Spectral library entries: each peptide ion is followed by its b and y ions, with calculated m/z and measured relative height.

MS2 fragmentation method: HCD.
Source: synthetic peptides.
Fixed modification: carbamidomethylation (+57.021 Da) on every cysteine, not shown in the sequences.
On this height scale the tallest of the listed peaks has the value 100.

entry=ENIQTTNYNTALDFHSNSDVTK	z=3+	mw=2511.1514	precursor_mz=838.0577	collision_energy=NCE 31
> {147.11, 63%} [y1]
> {231.63, 1%} [y4^2]
> {244.09, 100%} [b2]
> {248.16, 28%} [y2]
> {332.17, 3%} [y6^2]
> {347.23, 9%} [y3]
> {357.18, 18%} [b3]
> {444.21, 4%} [y8^2]
> {517.75, 11%} [y9^2]
> {549.29, 11%} [y5]
> {586.28, 10%} [b5]
> {663.33, 12%} [y6]
> {687.33, 8%} [b6]
> {717.85, 8%} [y13^2]
> {750.36, 12%} [y7]
> {774.87, 8%} [y14^2]
> {801.37, 2%} [b7]
> {856.40, 10%} [y15^2]
> {887.42, 58%} [y8]
> {913.42, 2%} [y16^2]
> {925.42, 1%} [b16^2]
> {963.95, 5%} [y17^2]
> {964.44, 19%} [b8]
> {982.44, 1%} [b17^2]
> {1014.47, 18%} [y18^2]
> {1034.49, 7%} [y9]
> {1135.04, 8%} [y20^2]
> {1333.64, 9%} [y12]
> {1434.69, 7%} [y13]
> {1548.73, 2%} [y14]

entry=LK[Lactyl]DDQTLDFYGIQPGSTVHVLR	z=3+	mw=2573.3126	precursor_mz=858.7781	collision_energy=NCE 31
> {175.12, 10%} [y1]
> {215.12, 1%} [b3^2]
> {262.67, 2%} [y4^2]
> {288.20, 5%} [y2]
> {314.21, 23%} [b2]
> {336.66, 1%} [b5^2]
> {362.73, 1%} [y6^2]
> {387.19, 2%} [b6^2]
> {387.27, 5%} [y3]
> {406.24, 3%} [y7^2]
> {429.23, 8%} [b3]
> {434.75, 4%} [y8^2]
> {443.73, 5%} [b7^2]
> {483.28, 30%} [y9^2]
> {501.24, 6%} [b8^2]
> {524.33, 8%} [y4]
> {544.26, 3%} [b4]
> {574.78, 3%} [b9^2]
> {603.85, 4%} [y11^2]
> {623.40, 1%} [y5]
> {632.36, 2%} [y12^2]
> {656.31, 1%} [b10^2]
> {672.32, 4%} [b5]
> {684.82, 4%} [b11^2]
> {713.89, 1%} [y13^2]
> {724.45, 2%} [y6]
> {741.36, 2%} [b12^2]
> {773.37, 8%} [b6]
> {805.39, 1%} [b13^2]
> {811.48, 4%} [y7]
> {868.50, 16%} [y8]
> {886.45, 5%} [b7]
> {901.48, 1%} [y16^2]
> {952.01, 1%} [y17^2]
> {965.55, 100%} [y9]
> {976.47, 1%} [b17^2]
> {1001.48, 11%} [b8]
> {1016.04, 1%} [y18^2]
> {1073.55, 1%} [y19^2]
> {1093.61, 19%} [y10]
> {1131.06, 1%} [y20^2]
> {1148.55, 7%} [b9]
> {1206.70, 2%} [y11]
> {1231.12, 1%} [y21^2]
> {1263.72, 10%} [y12]
> {1311.61, 3%} [b10]
> {1368.63, 3%} [b11]
> {1426.78, 5%} [y13]
> {1481.72, 1%} [b12]
> {1573.85, 1%} [y14]
> {1609.77, 1%} [b13]
> {1688.88, 1%} [y15]

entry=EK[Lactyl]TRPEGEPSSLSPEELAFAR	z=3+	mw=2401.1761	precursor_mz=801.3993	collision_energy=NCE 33
> {175.12, 12%} [y1]
> {246.16, 2%} [y2]
> {330.17, 4%} [b2]
> {393.22, 6%} [y3]
> {464.26, 11%} [y4]
> {466.75, 24%} [y8^2]
> {500.24, 5%} [b8^2]
> {510.26, 4%} [y9^2]
> {548.77, 3%} [b9^2]
> {577.35, 14%} [y5]
> {587.31, 5%} [b4]
> {635.80, 3%} [b11^2]
> {706.39, 14%} [y6]
> {795.39, 6%} [y15^2]
> {813.41, 3%} [b6]
> {835.43, 16%} [y7]
> {870.43, 5%} [b7]
> {932.48, 100%} [y8]
> {999.47, 47%} [b8]
> {1019.52, 50%} [y9]
> {1037.02, 2%} [y19^2]
> {1132.60, 8%} [y10]
> {1183.56, 6%} [b10]
> {1219.63, 9%} [y11]
> {1270.59, 10%} [b11]
> {1306.66, 4%} [y12]
> {1383.68, 6%} [b12]
> {1403.72, 3%} [y13]
> {1470.71, 9%} [b13]